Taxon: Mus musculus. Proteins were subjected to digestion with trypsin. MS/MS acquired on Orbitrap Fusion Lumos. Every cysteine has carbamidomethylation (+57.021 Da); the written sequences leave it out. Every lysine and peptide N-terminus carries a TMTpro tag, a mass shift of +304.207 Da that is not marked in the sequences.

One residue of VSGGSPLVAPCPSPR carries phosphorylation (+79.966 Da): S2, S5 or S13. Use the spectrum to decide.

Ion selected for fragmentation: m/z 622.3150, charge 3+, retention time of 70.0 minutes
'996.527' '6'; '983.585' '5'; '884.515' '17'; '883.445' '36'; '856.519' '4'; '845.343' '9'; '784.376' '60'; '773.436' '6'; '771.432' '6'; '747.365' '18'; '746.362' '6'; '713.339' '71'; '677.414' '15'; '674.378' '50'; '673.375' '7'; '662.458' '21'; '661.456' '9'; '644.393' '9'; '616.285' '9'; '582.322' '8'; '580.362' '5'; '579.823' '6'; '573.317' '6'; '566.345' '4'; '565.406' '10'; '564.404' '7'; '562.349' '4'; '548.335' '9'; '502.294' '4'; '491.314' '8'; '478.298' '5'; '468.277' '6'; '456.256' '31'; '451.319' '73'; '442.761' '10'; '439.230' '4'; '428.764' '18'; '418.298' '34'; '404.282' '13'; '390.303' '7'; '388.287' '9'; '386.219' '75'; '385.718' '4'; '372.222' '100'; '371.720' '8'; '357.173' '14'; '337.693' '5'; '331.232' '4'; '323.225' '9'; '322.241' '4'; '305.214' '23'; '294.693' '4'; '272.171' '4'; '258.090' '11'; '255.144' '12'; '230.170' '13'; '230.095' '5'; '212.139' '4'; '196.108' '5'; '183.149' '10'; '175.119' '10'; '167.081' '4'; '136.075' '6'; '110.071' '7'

So it is S5: VSGGS[Phospho]PLVAPCPSPR. S5 fits b2 at 491.314 and b3 at 548.335; the alternative, S2, fails to. ion(s): y6 at 713.339, y7 at 784.376 and y8 at 883.445 | fits: S5 | does not fit: S13.

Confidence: 99%
Labelled peaks:
  175.119 y1
  255.144 y2-NH3
  272.171 y2
  305.214 tag ion
  357.173 y6 2+
  404.282 b1
  439.230 y4-NH3
  456.256 y4
  478.298 internal PLVAP
  491.314 b2
  548.335 b3
  616.285 y5
  674.378 b5-H3PO4
  713.339 y6
  771.432 b6-H3PO4
  784.376 y7
  883.445 y8
  884.515 b7-H3PO4
  983.585 b8-H3PO4
  996.527 y9